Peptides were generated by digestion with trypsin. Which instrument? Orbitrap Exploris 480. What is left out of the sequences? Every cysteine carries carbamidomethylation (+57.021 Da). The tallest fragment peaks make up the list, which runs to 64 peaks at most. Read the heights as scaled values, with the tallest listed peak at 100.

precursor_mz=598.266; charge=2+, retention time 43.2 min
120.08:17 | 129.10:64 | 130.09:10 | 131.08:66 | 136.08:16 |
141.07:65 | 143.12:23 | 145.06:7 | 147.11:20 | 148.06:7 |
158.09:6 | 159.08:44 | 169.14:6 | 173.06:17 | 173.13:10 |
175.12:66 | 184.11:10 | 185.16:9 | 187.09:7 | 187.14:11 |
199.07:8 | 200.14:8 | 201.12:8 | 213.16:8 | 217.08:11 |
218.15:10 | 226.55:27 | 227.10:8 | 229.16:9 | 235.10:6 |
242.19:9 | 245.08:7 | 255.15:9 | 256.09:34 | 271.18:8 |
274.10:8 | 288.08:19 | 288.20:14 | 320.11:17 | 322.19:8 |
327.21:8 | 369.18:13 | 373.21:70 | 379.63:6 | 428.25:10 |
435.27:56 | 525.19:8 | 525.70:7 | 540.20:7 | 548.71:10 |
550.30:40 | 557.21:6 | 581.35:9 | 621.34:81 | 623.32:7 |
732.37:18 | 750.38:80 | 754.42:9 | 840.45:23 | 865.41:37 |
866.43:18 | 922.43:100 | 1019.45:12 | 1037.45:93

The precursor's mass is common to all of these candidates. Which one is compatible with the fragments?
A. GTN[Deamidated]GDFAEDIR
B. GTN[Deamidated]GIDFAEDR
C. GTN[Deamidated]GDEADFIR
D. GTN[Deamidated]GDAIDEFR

Answer: C
b and y ions matched to peaks: 8 for A, 6 for B, 11 for C and 8 for D.

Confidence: very strong, 99%
Annotated peaks:
120.08  imm F
131.08  a2
141.07  b2-H2O
145.06  internal N[Deamidated]G-CO
158.09  y1-NH3
159.08  b2
173.06  internal N[Deamidated]G
175.12  y1
199.07  internal TN[Deamidated]-H2O
217.08  internal TN[Deamidated]
245.08  internal DE
256.09  b3-H2O
271.18  y2-NH3
274.10  b3
288.08  internal N[Deamidated]GD
288.20  y2
435.27  y3
550.30  y4
621.34  y5
732.37  y6-H2O
750.38  y6
865.41  y7
922.43  y8
1019.45  y9-H2O
1037.45  y9